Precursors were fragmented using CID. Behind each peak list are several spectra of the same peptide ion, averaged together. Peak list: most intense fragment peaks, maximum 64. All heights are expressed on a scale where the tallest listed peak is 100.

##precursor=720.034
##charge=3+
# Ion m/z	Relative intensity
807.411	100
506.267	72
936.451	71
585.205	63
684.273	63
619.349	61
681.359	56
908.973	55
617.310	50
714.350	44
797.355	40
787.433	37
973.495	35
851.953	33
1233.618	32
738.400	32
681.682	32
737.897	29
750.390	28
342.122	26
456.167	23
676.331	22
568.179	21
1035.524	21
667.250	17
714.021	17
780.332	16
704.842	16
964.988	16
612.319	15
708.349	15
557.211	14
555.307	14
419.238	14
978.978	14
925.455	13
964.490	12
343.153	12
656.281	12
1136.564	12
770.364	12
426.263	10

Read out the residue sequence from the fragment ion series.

The precursor sits at m/z 720.034 with charge 3+, so the neutral mass is 2157.080 Da.

Beginning at water plus a proton (19.018), read the y ions from the C-terminus:
y(n) 419.238: +400.220 = an unassigned stretch
y(n) 506.267: +87.029 = S
y(n) 619.349: +113.082 = L/I
y(n) 750.390: +131.041 = M
y(n) 807.411: +57.021 = G
y(n) 936.451: +129.040 = E
y(n) 1035.524: +99.073 = V
y(n) 1136.564: +101.040 = T
y(n) 1233.618: +97.054 = P
From: last y ion; to: whole peptide (MH+); difference: 924.47 = an unassigned stretch

b series | from N-terminus | start H+ (1.007):
b(n) 342.122: +341.115 = an unassigned stretch
b(n) 456.167: +114.045 = N
b(n) 585.205: +129.038 = E
b(n) 684.273: +99.068 = V
b(n) 797.355: +113.082 = L/I
b(n) 925.455: +128.100 = K

Putting the steps together: [341.115]NEVLKPTVEGMLS[400.220]. This is not a full sequence. Leu and Ile weigh the same, so both are written L.

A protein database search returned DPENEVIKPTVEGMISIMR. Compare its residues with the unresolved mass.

- DPE: calculated 341.122, observed 341.115
- IMR: calculated 400.226, observed 400.220
Its calculated mass is 2157.081 Da, and the precursor gives 2157.080.

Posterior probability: 99%
Peak assignments:
342.122	b3+
343.153	internal NEV
419.238	y3+
426.263	internal KPTV
456.167	b4+
506.267	y4+
557.211	a5+
568.179	b5-NH3+
585.205	b5+
617.310	y11++
619.349	y5+
656.281	a6+
667.250	b6-NH3+
676.331	b12++
681.359	y12++
681.682	y18+++
684.273	b6+
704.842	b13++
714.021	p-H2O+++
714.350	p-NH3+++
737.897	y13++
738.400	y13++ 13C
750.390	y6+
770.364	b14++
780.332	b7-NH3+
787.433	y14++
797.355	b7+
807.411	y7+
851.953	y15++
908.973	y16++
925.455	b8+
936.451	y8+
964.490	y17-H2O++
964.988	y17-NH3++
973.495	y17++
1035.524	y9+
1136.564	y10+
1233.618	y11+